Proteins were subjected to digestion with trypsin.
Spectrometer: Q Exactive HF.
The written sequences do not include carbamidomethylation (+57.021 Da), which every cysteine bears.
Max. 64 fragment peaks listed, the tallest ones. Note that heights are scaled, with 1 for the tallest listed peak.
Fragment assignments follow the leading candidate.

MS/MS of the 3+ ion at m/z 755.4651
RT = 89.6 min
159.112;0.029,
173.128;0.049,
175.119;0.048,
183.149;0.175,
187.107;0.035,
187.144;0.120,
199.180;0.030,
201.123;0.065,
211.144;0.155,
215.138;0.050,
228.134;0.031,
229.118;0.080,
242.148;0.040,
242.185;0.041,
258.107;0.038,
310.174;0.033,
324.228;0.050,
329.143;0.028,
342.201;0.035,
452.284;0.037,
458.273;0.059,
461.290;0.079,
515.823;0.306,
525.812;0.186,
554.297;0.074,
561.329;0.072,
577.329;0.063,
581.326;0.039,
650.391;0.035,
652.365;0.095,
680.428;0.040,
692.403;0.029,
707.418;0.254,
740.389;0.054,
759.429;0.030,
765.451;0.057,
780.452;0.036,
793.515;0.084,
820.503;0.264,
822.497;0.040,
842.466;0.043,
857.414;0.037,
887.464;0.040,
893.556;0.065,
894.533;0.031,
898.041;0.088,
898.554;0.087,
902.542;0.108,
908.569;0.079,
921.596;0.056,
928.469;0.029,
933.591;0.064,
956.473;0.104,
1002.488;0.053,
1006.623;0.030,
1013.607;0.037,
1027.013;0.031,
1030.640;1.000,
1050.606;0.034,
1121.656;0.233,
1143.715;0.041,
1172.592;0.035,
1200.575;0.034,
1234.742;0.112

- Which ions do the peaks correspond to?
  y_5 650.391, y_6 707.418, y_7 820.503, y_8 933.591, y_9 1030.640, y_9++ 515.823, y_10 1143.715, y_16++ 898.041, b_2 229.118, b_3 342.201, b_6 680.428, b_7 793.515, b_8++ 461.290, b_9 1050.606, b_9++ 525.812, b_10 1121.656, b_10++ 561.329, b_11 1234.742, y_9-NH3 1013.607, b_4-H2O 452.284, a_2 201.123, PI-CO internal 183.149, PI internal 211.144, LQ internal 242.148, LK internal 242.185, QE internal 258.107, PIL internal 324.228, QEA internal 329.143, PILQE internal 581.326, PILQEA internal 652.365

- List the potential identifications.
  IDLKPILQEAIPILGSFLRK
ID confidence: almost certain, 99%